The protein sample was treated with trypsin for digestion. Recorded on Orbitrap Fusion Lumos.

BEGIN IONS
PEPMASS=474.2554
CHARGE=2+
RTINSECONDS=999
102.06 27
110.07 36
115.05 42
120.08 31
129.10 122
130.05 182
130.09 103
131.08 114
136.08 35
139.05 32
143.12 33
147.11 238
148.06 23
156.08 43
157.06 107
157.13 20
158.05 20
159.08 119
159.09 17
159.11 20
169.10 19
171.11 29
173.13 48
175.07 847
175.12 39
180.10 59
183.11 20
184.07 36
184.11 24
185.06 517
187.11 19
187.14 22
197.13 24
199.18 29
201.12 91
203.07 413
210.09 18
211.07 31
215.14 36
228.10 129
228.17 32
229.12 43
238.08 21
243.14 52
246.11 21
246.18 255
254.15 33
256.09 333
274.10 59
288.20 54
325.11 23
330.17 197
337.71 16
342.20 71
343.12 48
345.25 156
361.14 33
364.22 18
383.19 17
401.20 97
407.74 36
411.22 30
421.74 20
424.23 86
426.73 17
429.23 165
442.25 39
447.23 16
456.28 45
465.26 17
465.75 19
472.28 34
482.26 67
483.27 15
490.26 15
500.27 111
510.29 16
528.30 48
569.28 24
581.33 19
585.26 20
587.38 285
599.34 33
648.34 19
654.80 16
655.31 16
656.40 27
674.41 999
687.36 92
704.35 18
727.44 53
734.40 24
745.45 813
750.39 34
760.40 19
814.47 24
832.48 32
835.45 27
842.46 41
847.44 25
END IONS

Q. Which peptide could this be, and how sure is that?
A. DSASLEVVK
Estimated confidence: 99%

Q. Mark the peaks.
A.
ion	m/z
y6	674.41
a2	175.07
y7	745.45
b2-H2O	185.06
b2	203.07
b3-H2O	256.09
y5	587.38
y2	246.18
y1	147.11
int SLE	330.17
int SLEV	429.23
y3	345.25
y1-H2O	129.10
int SA	159.08
int SA-CO	131.08
y1-NH3	130.09
int ASLE	401.20
int SL	201.12
int LEV	342.20
b3	274.10
y7-H2O	727.44
int LE	243.14
int SL-CO	173.13
b4-H2O	343.12
y4-H2O	456.28
int EV	229.12
y8-H2O++	407.74
int LE-CO	215.14
b4	361.14
y2-H2O	228.17
y8	832.48
E immonium	102.06
y6-H2O	656.40
y8-H2O	814.47
a3	246.11
b6-H2O	585.26
int SL-H2O	183.11
y7-H2O++	364.22
y6++	337.71